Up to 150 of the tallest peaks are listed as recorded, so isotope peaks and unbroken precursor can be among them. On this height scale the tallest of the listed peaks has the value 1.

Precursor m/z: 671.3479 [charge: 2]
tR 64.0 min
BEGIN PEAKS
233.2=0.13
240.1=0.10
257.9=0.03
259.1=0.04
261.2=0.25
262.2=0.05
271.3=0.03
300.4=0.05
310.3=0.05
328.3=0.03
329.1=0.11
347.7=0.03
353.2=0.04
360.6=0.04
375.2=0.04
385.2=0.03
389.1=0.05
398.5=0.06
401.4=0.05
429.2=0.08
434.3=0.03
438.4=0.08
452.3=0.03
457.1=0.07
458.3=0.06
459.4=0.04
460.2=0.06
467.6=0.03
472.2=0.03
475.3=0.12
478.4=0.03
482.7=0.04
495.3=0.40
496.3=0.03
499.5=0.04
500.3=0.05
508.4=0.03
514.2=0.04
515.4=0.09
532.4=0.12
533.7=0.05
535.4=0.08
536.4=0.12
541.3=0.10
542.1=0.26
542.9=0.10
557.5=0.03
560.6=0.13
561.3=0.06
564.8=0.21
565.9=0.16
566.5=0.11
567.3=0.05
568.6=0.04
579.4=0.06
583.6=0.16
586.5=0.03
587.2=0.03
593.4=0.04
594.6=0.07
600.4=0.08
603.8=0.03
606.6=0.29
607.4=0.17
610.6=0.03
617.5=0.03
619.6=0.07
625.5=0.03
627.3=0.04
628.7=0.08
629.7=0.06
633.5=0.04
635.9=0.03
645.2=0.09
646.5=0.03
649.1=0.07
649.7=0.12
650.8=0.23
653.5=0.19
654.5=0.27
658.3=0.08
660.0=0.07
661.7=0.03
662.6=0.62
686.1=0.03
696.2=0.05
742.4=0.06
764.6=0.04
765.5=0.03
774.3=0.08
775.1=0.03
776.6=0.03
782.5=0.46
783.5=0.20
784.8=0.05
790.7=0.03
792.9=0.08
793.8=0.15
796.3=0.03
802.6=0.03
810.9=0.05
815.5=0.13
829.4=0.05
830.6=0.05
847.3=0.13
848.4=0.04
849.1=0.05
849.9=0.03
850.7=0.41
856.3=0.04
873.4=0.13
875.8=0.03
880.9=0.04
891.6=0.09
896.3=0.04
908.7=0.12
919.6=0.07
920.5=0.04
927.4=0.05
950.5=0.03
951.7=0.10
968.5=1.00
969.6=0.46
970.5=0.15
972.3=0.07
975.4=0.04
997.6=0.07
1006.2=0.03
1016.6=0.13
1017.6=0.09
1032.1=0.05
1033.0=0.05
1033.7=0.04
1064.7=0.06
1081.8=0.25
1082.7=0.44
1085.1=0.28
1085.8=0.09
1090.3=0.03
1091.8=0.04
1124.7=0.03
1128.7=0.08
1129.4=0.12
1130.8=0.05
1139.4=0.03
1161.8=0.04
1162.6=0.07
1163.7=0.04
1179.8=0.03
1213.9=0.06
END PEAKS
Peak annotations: y3 at 438.4, y4 at 495.3, y7 at 782.5, y8 at 968.5, y9^2 at 541.3, b2 at 261.2, y8-18 at 950.5, b7-18 at 829.4, a2 at 233.2, a4 at 532.4, prec-18^2 at 662.6, y4 M+1 at 496.3, y7 M+1 at 783.5, y8 M+1 at 969.6
Sequence: FLIWDTAGQER[Label:13C(6)]
P(correct): 0.99
PTMs: a heavy SILAC label on R11; Chemical formula: C55[13C]6H90N16O18; Monoisotopic mass: 1340.6820 Da; Precursor error: -0.6 ppm; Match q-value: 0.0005

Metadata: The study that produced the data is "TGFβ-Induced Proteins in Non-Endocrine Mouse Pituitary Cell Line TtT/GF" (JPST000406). The sample analysed here came from Mus musculus. Experimental condition: strain: TtT/GF; material: cultured cells; silac mix: vehicle (light) and SB431542 TGFβ receptor I inhibitor (heavy); fraction: fraction 4. The protein sample was treated with trypsin for digestion. Instrument for these spectra: LTQ Orbitrap. Fragments were measured at unit resolution, so match them within 0.5 m/z.